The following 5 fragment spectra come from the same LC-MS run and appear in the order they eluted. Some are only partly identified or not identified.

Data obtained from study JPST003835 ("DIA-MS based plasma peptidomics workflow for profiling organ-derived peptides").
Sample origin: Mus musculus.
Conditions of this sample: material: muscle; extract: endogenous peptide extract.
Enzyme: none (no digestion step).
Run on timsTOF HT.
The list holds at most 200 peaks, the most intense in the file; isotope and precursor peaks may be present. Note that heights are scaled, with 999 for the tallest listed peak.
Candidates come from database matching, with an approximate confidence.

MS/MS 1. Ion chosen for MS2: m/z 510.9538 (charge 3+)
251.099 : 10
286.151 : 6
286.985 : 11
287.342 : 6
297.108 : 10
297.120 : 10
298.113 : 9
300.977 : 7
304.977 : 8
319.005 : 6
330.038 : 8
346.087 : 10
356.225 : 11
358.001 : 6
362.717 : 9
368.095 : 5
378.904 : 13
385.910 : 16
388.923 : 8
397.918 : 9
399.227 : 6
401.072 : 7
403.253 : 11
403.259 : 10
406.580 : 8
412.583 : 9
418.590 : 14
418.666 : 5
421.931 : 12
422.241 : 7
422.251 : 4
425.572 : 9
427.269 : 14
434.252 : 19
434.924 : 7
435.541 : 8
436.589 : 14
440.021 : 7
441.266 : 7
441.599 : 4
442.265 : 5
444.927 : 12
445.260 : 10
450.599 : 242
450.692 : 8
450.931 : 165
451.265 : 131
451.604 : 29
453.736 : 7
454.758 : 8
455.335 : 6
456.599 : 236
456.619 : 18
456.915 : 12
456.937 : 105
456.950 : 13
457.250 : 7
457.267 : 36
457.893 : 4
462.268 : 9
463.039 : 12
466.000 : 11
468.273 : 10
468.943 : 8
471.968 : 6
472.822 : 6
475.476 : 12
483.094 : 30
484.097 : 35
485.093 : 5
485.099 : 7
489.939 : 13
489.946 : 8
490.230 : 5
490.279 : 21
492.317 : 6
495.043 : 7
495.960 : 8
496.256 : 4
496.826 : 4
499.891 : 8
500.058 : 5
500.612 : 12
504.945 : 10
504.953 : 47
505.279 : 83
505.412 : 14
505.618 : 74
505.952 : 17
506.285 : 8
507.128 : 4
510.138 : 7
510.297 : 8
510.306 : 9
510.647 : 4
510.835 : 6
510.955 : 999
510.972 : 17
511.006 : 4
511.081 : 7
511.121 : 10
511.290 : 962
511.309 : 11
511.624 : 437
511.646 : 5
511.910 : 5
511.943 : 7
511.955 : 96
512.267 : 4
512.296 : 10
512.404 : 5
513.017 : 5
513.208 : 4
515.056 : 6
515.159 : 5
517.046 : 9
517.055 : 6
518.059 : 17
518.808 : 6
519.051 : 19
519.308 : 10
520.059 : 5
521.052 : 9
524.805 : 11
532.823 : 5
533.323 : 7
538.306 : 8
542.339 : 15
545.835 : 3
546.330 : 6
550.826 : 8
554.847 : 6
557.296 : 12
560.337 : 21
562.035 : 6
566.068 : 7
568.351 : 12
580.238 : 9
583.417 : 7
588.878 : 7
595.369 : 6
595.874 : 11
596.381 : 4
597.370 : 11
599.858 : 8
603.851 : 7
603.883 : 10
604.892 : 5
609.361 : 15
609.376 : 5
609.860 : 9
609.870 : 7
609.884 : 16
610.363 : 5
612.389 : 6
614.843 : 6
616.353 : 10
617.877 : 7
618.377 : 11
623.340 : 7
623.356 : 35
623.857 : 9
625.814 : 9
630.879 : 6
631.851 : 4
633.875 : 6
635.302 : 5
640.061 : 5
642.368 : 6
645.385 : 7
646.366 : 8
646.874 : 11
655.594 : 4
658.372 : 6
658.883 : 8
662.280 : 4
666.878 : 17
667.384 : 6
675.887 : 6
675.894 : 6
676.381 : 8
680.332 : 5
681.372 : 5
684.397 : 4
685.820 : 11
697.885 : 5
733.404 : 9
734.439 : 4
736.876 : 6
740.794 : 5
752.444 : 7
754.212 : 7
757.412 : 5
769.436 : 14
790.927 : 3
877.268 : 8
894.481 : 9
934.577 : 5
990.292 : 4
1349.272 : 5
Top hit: no peptide assigned

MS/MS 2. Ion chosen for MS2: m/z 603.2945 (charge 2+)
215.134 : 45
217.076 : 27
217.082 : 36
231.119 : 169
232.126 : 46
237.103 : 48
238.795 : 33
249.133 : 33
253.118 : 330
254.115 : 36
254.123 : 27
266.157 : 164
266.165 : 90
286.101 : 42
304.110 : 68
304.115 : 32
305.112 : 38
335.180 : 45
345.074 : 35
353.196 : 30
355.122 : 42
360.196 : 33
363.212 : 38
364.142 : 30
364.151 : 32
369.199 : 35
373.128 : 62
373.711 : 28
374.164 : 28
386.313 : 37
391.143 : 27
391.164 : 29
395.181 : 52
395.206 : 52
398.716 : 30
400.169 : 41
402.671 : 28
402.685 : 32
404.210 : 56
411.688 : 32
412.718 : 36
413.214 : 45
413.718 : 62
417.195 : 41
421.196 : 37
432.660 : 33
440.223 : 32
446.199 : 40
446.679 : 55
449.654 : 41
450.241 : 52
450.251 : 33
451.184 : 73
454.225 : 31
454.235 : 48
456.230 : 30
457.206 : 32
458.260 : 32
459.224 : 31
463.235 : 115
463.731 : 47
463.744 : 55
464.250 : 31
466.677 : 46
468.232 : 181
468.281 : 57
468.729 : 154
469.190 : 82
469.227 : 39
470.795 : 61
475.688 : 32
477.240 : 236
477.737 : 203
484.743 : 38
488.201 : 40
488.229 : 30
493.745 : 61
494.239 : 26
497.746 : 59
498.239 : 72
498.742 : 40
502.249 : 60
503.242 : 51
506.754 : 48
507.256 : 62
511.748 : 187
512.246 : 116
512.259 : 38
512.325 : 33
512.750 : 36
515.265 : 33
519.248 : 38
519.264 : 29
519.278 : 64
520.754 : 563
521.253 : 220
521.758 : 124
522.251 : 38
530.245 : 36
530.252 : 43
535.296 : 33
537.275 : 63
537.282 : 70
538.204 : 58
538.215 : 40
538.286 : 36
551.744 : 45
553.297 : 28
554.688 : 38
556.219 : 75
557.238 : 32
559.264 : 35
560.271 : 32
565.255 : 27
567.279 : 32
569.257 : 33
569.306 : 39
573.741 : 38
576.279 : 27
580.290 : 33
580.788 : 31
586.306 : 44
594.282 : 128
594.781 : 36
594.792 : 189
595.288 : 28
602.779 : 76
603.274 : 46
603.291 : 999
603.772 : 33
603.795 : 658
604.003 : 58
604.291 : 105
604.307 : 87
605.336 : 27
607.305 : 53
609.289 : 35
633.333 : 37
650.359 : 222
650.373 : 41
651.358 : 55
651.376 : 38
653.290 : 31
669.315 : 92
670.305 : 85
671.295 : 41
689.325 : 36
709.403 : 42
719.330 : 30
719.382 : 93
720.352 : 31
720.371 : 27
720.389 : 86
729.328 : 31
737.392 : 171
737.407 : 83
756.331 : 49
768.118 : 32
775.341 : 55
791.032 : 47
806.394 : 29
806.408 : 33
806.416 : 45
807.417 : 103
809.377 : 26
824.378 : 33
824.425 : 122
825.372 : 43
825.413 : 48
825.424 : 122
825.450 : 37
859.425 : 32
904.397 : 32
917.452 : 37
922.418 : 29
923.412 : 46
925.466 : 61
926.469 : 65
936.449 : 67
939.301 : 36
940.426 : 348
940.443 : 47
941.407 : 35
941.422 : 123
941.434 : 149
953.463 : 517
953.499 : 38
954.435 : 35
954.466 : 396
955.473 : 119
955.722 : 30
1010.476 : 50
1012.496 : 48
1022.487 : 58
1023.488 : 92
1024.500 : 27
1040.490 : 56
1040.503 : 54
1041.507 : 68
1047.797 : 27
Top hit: KHPSSISSESF
Confidence in the match: 99%
Calculated mass: 1204.5724 Da | Bond coverage: 9 of 10
Marked peaks: 603.29 (precursor++), 603.80 (precursor++ M+1), 520.75 (b10++), 953.46 (b9), 954.47 (b9 M+1), 940.43 (y9), 253.12 (y2), 477.24 (b9++), 650.36 (b6), 521.25 (b10++ M+1), 511.75 (b10-H2O++), 468.23 (b9-H2O++), 737.39 (b7), 594.28 (precursor-H2O++), 521.76 (b10++ M+2), 941.42 (y9 M+1), 825.42 (b8 M+1), 824.43 (b8), 955.47 (b9 M+2), 512.25 (b10-H2O++ M+1), 604.29 (precursor++ M+2), 719.38 (b7-H2O), 669.32 (y6), 1023.49 (b10-NH3), 266.17 (b2), 720.39 (b7-H2O M+1), 469.19 (y4), 556.22 (y5), 451.18 (y4-H2O), 1041.51 (b10 M+1), 936.45 (b9-NH3), 926.47 (a9 M+1), 537.28 (b5), 925.47 (a9), 1022.49 (b10-H2O), 404.21 (b8-NH3++), 651.36 (b6 M+1), 1040.50 (b10), 450.24 (b4), 756.33 (y7), 1012.50 (a10), 806.42 (b8-H2O), 825.37 (y8-H2O), 286.10 (int(SSE-H2O)), 417.20 (int(ISSE)), 538.22 (y5-H2O), 363.21 (b3), 633.33 (b6-NH3), 412.72 (b8++), 512.75 (b10-H2O++ M+2), 530.25 (y10-H2O++), 217.08 (int(SE)), 594.78 (precursor-H2O++ M+1), 369.20 (b7++), 360.20 (b7-H2O++), 249.13 (b2-NH3), 304.12 (int(SSE)), 364.15 (y3-H2O), 519.26 (b5-H2O), 922.42 (y9-H2O), 595.29 (precursor-H2O++ M+2), 254.12 (y2 M+1), 391.14 (int(SSES)), 720.37 (b7-NH3), 1024.50 (b10-NH3 M+1)

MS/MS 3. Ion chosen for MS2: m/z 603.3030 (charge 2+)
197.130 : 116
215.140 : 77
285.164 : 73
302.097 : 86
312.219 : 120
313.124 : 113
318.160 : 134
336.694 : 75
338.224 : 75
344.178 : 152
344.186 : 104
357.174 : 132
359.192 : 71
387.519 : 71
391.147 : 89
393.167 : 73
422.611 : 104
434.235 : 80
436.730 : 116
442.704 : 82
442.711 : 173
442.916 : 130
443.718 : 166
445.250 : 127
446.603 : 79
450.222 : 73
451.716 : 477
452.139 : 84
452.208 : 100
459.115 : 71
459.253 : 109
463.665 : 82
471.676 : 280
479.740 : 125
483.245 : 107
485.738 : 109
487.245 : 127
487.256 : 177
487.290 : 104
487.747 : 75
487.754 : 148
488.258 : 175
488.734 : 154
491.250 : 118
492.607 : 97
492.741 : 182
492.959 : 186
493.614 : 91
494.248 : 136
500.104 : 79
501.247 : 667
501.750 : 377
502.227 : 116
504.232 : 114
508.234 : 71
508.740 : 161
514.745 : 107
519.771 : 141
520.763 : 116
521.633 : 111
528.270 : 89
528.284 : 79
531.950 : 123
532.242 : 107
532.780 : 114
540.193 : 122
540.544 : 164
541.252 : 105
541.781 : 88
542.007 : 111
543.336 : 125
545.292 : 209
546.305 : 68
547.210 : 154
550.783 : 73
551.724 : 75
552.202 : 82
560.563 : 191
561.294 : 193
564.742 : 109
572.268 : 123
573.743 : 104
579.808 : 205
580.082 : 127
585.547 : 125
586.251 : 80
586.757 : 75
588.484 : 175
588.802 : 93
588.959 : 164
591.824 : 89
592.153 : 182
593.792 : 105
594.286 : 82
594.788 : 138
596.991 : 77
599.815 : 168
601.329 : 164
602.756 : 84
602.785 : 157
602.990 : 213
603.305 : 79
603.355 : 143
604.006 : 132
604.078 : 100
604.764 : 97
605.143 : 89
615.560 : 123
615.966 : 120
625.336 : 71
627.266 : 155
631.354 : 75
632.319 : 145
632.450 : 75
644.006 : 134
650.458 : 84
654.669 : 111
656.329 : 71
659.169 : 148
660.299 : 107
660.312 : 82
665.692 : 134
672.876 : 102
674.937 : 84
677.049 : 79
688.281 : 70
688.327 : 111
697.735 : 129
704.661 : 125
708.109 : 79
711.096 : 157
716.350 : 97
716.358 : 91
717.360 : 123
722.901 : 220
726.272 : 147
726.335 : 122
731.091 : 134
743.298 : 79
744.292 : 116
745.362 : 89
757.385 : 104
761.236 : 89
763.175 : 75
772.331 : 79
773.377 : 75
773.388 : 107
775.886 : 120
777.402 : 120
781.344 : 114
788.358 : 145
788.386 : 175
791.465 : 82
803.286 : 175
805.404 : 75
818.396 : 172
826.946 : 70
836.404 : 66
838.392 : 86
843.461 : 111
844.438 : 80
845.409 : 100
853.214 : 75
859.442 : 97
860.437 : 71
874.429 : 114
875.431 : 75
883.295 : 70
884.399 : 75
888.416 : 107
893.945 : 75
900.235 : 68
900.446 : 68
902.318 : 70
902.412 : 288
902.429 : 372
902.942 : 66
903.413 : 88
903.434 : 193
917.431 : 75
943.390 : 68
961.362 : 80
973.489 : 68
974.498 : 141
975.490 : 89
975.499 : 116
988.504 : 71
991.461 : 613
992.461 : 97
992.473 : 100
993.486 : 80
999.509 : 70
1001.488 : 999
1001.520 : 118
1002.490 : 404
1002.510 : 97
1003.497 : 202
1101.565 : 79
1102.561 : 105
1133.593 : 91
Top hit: TIETRDGEVVS
Confidence in the match: 85%
Runners-up: another sequence or form (15%)
Calculated mass: 1204.5935 Da | Bond coverage: 8 of 10
Marked peaks: 1001.49 (b9), 501.25 (b9++), 991.46 (y9), 451.72 (b8++), 1002.49 (b9 M+1), 501.75 (b9++ M+1), 902.43 (b8), 1003.50 (b9 M+2), 903.43 (b8 M+1), 492.74 (b9-NH3++), 442.71 (b8-H2O++), 601.33 (b5), 344.18 (b3), 594.79 (precursor-NH3++), 197.13 (b2-H2O), 502.23 (int(ETRD)), 874.43 (a8), 773.39 (b7), 845.41 (y8-NH3), 992.47 (y9 M+1), 992.46 (y9 M+1), 716.36 (b6), 541.78 (b10-H2O++), 302.10 (int(DGE)), 594.29 (precursor-H2O++), 603.31 (precursor++), 215.14 (b2), 875.43 (a8 M+1), 884.40 (b8-H2O), 550.78 (b10++), 973.49 (a9)

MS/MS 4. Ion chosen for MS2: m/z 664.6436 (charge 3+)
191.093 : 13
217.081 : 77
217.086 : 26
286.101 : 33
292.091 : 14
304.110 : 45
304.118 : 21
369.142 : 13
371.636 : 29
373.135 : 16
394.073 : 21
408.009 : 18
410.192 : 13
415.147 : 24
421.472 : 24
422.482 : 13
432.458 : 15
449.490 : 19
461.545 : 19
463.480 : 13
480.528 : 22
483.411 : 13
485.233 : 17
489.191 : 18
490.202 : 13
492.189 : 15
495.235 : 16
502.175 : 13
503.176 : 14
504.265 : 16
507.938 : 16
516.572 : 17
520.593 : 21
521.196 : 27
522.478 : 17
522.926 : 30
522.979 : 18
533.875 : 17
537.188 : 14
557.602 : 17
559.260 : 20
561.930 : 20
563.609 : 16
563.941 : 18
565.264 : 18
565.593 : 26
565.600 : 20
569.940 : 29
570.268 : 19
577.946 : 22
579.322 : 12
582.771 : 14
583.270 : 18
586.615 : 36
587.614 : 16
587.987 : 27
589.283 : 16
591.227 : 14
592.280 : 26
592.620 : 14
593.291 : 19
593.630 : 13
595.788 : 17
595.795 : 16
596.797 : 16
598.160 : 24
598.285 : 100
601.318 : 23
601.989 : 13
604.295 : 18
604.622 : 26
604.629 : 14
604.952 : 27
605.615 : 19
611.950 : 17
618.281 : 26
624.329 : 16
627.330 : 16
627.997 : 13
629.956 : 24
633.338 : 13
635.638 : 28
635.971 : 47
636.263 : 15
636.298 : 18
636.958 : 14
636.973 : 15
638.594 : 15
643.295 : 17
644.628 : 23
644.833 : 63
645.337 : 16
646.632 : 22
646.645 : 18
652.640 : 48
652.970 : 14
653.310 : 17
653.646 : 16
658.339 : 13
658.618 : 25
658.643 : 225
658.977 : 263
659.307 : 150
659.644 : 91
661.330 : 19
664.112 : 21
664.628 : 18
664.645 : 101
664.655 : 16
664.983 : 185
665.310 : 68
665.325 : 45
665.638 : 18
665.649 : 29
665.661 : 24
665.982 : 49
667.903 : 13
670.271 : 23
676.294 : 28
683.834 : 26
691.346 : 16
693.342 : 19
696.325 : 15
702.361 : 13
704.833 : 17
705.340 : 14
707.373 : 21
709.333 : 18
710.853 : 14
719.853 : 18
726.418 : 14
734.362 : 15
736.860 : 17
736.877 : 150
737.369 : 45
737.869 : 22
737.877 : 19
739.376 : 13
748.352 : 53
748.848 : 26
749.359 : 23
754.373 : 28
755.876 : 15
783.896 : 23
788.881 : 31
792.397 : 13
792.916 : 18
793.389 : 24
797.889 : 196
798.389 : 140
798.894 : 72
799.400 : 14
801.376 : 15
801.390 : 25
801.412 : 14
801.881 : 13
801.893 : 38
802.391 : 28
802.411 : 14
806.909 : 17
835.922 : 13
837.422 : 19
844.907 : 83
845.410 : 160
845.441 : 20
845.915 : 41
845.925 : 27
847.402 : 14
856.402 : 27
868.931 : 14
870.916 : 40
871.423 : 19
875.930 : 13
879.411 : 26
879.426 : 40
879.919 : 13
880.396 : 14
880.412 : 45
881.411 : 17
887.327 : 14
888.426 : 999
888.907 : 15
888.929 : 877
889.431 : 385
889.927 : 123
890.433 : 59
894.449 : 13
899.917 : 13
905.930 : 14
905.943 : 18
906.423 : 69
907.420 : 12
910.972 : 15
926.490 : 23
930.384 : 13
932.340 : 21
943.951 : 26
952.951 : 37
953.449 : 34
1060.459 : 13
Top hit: SESSEANSPKSIVHEEVY
Confidence in the match: 90%
Calculated mass: 1990.9120 Da | Bond coverage: 10 of 17
Marked peaks: 888.43 (y16++), 888.93 (y16++ M+1), 889.43 (y16++ M+2), 658.98 (precursor-H2O+++ M+1), 658.64 (precursor-H2O+++), 664.98 (precursor+++ M+1), 845.41 (y15++ M+1), 659.31 (precursor-H2O+++ M+2), 736.88 (y13++), 889.93 (y16++ M+3), 664.65 (precursor+++), 659.64 (precursor-H2O+++ M+3), 844.91 (y15++), 217.08 (b2), 635.97 (y17+++ M+1), 304.11 (b3), 845.92 (y15++ M+2), 879.43 (y16-H2O++), 801.89 (y14++ M+1), 952.95 (y17++), 953.45 (y17++ M+1), 286.10 (b3-H2O), 676.29 (y5), 635.64 (y17+++), 802.39 (y14++ M+2), 856.40 (b16++), 943.95 (y17-H2O++), 801.39 (y14++), 905.94 (b17++), 563.94 (y15+++ M+1), 563.61 (y15+++), 373.14 (b4-H2O), 847.40 (b16-H2O++), 592.62 (y16+++), 591.23 (b6), 410.19 (y3), 502.18 (b5-H2O), 792.40 (y14-H2O++)

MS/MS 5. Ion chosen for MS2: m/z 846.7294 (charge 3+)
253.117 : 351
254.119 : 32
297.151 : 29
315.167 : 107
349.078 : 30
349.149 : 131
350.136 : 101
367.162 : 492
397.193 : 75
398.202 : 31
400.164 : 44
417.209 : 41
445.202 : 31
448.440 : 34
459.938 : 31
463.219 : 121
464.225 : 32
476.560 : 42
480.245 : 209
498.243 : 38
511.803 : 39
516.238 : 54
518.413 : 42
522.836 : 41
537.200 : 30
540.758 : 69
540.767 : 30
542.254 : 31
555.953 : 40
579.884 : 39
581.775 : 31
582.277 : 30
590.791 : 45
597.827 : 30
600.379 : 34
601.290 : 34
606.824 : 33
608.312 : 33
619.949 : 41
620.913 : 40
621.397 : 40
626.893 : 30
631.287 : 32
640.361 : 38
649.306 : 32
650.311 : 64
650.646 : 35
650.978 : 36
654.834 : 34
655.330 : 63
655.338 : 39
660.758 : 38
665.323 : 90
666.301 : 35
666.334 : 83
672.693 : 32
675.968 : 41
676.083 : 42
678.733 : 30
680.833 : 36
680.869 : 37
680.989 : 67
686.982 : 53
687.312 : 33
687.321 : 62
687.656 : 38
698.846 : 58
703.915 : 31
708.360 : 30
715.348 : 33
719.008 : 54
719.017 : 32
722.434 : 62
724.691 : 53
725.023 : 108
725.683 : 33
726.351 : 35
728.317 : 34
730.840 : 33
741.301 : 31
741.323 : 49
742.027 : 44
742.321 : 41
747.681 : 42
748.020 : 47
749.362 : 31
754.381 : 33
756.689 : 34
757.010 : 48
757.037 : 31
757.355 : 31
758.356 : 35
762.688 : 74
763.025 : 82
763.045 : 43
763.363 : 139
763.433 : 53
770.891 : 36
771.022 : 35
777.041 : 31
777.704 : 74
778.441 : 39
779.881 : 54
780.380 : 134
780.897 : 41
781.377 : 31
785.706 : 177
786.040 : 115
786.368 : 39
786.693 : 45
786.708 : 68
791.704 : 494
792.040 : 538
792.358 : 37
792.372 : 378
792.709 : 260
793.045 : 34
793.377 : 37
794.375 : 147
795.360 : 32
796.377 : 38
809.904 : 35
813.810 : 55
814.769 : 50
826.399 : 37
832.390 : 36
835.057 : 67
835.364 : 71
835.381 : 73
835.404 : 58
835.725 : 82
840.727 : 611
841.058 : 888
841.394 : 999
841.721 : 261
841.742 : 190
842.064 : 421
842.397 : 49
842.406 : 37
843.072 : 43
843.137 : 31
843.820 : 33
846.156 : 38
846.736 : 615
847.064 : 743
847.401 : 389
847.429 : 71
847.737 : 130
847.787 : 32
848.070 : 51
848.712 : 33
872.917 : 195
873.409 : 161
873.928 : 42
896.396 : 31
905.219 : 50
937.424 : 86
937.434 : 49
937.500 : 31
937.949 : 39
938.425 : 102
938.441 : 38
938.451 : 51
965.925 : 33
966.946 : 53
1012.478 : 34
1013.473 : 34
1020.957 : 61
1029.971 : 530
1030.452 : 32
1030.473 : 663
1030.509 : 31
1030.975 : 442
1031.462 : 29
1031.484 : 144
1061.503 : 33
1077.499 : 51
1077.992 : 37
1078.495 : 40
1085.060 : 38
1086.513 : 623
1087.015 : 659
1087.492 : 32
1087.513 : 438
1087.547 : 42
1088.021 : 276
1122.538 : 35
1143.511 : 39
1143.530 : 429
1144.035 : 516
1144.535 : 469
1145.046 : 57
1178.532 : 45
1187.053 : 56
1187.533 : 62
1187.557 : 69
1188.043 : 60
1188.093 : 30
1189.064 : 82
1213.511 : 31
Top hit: SGGSQVKSYGQTKSYGEEGQLNSF
Confidence in the match: 90%
Calculated mass: 2537.1670 Da | Bond coverage: 13 of 23
Marked peaks: 841.39 (precursor-H2O+++ M+2), 841.06 (precursor-H2O+++ M+1), 847.06 (precursor+++ M+1), 1030.47 (b20++ M+1), 1087.02 (b21++ M+1), 1086.51 (b21++), 846.74 (precursor+++), 840.73 (precursor-H2O+++), 1029.97 (b20++), 1144.04 (b22++ M+1), 367.16 (y3), 1144.54 (b22++ M+2), 1030.98 (b20++ M+2), 1087.51 (b21++ M+2), 1143.53 (b22++), 847.40 (precursor+++ M+2), 253.12 (y2), 1088.02 (b21++ M+3), 480.25 (y4), 872.92 (b17++), 794.38 (y7), 1031.48 (b20++ M+3), 349.15 (y3-H2O), 847.74 (precursor+++ M+3), 463.22 (y4-NH3), 315.17 (int(SQV)), 350.14 (y3-NH3), 665.32 (y6), 1189.06 (y22-NH3++), 1187.56 (b23++ M+1), 1020.96 (b20-H2O++), 1145.05 (b22++ M+3), 1187.05 (b23++), 516.24 (b6), 779.88 (b15++), 1077.50 (b21-H2O++), 937.43 (b18++), 590.79 (b12++), 1178.53 (b23-NH3++), 1078.50 (b21-H2O++ M+2), 655.34 (b13++ M+1), 1143.51 (y10), 1077.99 (b21-H2O++ M+1), 654.83 (b13++), 1061.50 (y19++), 608.31 (y5), 965.93 (b19++), 464.23 (y4-NH3 M+1), 254.12 (y2 M+1), 581.78 (b12-H2O++), 1213.51 (y11-NH3), 582.28 (b12-H2O++ M+1)